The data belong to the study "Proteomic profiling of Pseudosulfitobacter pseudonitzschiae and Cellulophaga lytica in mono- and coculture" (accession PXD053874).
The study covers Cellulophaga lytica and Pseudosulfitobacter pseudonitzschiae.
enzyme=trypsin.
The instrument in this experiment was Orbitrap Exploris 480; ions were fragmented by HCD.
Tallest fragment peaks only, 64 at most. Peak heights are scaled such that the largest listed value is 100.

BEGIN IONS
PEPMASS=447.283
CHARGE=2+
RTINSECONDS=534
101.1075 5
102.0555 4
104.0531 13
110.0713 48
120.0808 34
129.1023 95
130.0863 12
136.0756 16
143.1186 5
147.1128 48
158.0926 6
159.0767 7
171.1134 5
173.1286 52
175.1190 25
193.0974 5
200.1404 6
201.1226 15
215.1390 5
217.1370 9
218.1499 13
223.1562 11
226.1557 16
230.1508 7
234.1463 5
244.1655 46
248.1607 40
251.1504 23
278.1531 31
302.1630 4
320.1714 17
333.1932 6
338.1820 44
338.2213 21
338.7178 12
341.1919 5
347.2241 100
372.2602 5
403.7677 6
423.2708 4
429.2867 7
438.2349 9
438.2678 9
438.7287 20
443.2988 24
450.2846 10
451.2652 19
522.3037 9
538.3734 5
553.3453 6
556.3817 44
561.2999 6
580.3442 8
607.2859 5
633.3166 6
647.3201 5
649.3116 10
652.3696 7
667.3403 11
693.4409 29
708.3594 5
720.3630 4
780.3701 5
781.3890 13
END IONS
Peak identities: immonium K (101.1075); immonium H (110.0713); y_1-H2O (129.1023); y_1-NH3 (130.0863); y_1 (147.1128); a_2 (173.1286); int. AK (200.1404); b_2 (201.1226); int. LH-CO (223.1562); y_2-H2O (226.1557); y_2 (244.1655); int. LH (251.1504); b_3-H2O (320.1714); b_3 (338.1820); y_6++ (347.2241); y_3 (372.2602); y_7++ (403.7677); a_4 (423.2708); y_4 (443.2988); int. HLAK (450.2846); b_4 (451.2652); b_5 (522.3037); y_5 (556.3817); y_6 (693.4409)
Assignment: SLHLAKPK (99%)
Modifications: none
Matched intensity: 62%
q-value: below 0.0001
Species: Cellulophaga lytica
Order taken from the database: none